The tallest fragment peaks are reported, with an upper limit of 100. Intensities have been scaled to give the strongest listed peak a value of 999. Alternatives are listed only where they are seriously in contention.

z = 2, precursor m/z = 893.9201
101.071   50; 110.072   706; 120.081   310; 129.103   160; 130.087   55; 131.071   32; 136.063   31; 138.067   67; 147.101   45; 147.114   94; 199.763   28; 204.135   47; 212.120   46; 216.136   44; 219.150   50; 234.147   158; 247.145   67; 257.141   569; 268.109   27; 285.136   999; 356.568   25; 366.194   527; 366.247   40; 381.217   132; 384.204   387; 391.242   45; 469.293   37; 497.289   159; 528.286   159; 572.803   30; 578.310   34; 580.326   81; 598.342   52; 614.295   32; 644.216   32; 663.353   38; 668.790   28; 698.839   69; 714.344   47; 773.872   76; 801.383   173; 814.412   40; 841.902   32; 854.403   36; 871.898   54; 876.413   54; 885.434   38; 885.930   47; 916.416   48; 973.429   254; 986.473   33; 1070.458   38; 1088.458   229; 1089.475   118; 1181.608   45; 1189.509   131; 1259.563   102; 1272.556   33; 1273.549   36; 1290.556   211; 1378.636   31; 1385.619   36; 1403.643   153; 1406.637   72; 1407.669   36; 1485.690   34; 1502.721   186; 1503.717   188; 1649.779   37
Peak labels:
| m/z | ion |
|---|---|
| 147.114 | y1 +K |
| 234.147 | y2 +S |
| 381.217 | y3 +F |
| 528.286 | y4 +F |
| 714.344 | y6 +GE |
| 801.383 | y7 +S |
| 916.416 | y8 +D |
| 973.429 | y9 +G |
| 1088.458 | y10 +N(deam) |
| 1189.509 | y11 +T |
| 1290.556 | y12 +T |
| 1403.643 | y13 +I |
| 1502.721 | y14 +V |
| 1649.779 | y15 +F |
| 285.136 | b2 +HF |
| 384.204 | b3 +V |
| 497.289 | b4 +I |
| 598.342 | b5 +T |
| 814.412 | b7 +TN(deam) |
| 986.473 | b9 +GD |
| 1259.563 | b12 +SGE |
| 1406.637 | b13 +F |
| 129.103 | y1-H2O |
| 130.087 | y1-NH3 |
| 216.136 | y2-H2O |
| 1070.458 | y10-H2O |
| 1272.556 | y12-H2O |
| 1273.549 | y12-NH3 |
| 1385.619 | y13-H2O |
| 1485.690 | y14-NH3 |
| 366.194 | b3-H2O |
| 580.326 | b5-H2O |
| 854.403 | b8-NH3 |
| 257.141 | a2 |
| 469.293 | a4 |
| 1378.636 | a13 |
| 219.150 | FV-CO internal |
| 247.145 | FV internal |
| 110.072 | H immonium |
| 120.081 | F immonium |
| 1503.717 | y14 isotope |
Match: HFVITTN(deam)GDSGEFFSK
Probability correct: 0.99
Modifications: deamidation on N7; Formula: C81H115N19O27; Precursor mass error: +2.6 ppm; Backbone bonds with an ion: 14 of 15; Source protein: MIOREX complex component 9 (MRX9, Q07349); Location: 388-403; Neutral mass: 1785.826 Da; Order not fixed by the main ion series: G11-E12

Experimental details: Sample source (organism): Saccharomyces cerevisiae. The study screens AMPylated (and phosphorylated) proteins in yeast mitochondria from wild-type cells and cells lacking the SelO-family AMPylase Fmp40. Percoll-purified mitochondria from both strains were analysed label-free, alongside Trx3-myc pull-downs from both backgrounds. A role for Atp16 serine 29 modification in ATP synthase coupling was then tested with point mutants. Recorded for this sample: material: mitochondria; genotype: fmp40 deletion; method: Orbitrap Exploris 480, DDA positive mode. Proteolysis was carried out with trypsin. Fragmentation mode: HCD.